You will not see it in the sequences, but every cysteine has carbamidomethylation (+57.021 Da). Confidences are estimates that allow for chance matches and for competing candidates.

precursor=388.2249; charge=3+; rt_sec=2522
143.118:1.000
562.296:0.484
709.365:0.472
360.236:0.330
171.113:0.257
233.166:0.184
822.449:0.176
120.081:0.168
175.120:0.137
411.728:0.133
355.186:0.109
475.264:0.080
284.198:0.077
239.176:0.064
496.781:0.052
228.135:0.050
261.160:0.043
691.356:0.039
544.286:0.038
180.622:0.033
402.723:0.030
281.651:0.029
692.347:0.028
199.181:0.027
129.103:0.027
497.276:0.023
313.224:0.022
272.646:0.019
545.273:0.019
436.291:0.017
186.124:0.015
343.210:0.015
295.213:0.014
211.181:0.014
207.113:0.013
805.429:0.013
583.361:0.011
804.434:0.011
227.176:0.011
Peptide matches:
1) GLGILFSN[Deamidated]GKR	secure
Modifications: deamidation on N8; Precursor error: +1.9 ppm; Cleavages seen: 8 of 10; Protein's organism: Homo sapiens; Order not shown by the fragments: G1-L2, G9-K10
Assignments: 175.120 [y1 +R], 360.236 [y3 +GK], 180.622 [y3++], 475.264 [y4 +N[Deamidated]], 562.296 [y5 +S], 281.651 [y5++], 709.365 [y6 +F], 355.186 [y6++], 822.449 [y7 +L], 411.728 [y7++], 496.781 [y9++ +GI], 171.113 [b2 +GL], 228.135 [b3 +G], 343.210 [y3-NH3], 544.286 [y5-H2O], 545.273 [y5-NH3], 272.646 [y5-H2O++], 691.356 [y6-H2O], 804.434 [y7-H2O], 805.429 [y7-NH3], 402.723 [y7-H2O++], 436.291 [b5-H2O], 583.361 [b6-H2O], 143.118 [a2], 186.124 [internal GK], 199.181 [internal IL-CO], 227.176 [internal IL], 233.166 [internal LF-CO], 261.160 [internal LF], 284.198 [internal LGI], 120.081 [imm. F]

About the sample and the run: The sample comes from Homo sapiens. The protease used was trypsin. Method used for fragmentation: HCD.